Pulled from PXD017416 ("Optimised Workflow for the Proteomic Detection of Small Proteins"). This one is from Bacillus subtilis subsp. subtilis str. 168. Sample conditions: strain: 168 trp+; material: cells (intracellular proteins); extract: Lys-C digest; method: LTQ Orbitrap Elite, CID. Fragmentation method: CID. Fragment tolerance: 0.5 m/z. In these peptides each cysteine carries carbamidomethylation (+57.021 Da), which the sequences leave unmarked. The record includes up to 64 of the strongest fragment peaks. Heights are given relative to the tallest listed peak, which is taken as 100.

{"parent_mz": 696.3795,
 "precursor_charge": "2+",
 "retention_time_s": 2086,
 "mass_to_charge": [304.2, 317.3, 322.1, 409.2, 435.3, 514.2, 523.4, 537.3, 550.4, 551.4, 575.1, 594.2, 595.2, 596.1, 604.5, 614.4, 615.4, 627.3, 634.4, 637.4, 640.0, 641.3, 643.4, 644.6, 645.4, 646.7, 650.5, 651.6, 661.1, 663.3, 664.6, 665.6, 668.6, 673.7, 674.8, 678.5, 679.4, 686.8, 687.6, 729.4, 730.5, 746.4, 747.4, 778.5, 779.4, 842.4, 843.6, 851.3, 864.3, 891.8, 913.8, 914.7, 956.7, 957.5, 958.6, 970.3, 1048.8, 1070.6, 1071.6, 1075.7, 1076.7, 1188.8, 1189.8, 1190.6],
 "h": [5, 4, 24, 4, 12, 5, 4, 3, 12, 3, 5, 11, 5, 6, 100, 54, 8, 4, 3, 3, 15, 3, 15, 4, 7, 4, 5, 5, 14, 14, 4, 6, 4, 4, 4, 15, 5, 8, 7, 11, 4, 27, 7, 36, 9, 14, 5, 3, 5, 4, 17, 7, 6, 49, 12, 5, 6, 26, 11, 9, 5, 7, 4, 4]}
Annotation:
604.5	y11^2
614.4	y6
957.5	y9
778.5	b7
1070.6	y10
322.1	b3
640.0	y12^2
663.3	b6
842.4	y8
958.6	y9 M+1
550.4	b5
435.3	b4
1071.6	y10 M+1
729.4	y7
779.4	b7 M+1
1075.7	b10
615.4	y6 M+1
645.4	b6-H2O
1188.8	b11
843.6	y8 M+1
304.2	b3-H2O
1076.7	b10 M+1
317.3	y3
1189.8	b11 M+1
730.5	y7 M+1
551.4	b5 M+1
Likeliest peptide: IAHIDIDPAEIGK (high)
Mods: none; Precursor mass error: -0.8 ppm; Protein's organism: Bacillus subtilis; Residues the ladder does not order: P8-E10, G12-K13